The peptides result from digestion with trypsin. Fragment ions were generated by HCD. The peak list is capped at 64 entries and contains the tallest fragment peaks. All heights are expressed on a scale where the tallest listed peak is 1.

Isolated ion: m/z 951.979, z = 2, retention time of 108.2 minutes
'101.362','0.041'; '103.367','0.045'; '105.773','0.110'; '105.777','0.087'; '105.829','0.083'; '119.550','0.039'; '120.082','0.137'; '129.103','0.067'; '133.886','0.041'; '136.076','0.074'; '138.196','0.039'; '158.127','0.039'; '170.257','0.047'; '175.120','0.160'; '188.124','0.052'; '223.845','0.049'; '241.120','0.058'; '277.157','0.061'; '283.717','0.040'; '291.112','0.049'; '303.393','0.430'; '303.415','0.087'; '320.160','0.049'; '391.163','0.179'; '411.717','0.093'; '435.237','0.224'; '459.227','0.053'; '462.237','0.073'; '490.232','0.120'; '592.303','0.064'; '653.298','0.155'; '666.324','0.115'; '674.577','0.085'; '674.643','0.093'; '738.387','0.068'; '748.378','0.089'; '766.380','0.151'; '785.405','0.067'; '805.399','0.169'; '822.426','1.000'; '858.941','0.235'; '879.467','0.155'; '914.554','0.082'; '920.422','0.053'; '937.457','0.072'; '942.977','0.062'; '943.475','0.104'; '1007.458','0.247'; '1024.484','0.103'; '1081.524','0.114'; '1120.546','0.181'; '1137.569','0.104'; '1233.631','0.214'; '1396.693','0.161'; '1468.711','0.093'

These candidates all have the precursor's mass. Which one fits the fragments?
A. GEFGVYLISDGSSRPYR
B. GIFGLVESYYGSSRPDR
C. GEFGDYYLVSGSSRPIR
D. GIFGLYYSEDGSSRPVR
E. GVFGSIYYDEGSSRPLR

The peptide is GEFGVYLISDGSSRPYR (A). Per candidate, the matched b and y ions number 15 for A, 2 for B, 4 for C, 1 for D and 1 for E.

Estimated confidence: almost certain
Matched peaks: 120.082 = imm F, 136.076 = imm Y, 175.120 = y1, 277.157 = int YL, 320.160 = int GVY, 391.163 = b4, 435.237 = y3, 462.237 = a5, 490.232 = b5, 653.298 = b6, 738.387 = a7, 766.380 = b7, 785.405 = y14(2+), 805.399 = y7-17, 822.426 = y7, 858.941 = y15(2+), 879.467 = b8, 920.422 = y8-17, 937.457 = y8, 942.977 = prec-18(2+), 943.475 = prec-18(2+) M+1, 1007.458 = y9-17, 1024.484 = y9, 1081.524 = b10, 1137.569 = y10, 1233.631 = y11-17, 1396.693 = y12-17, 1468.711 = b14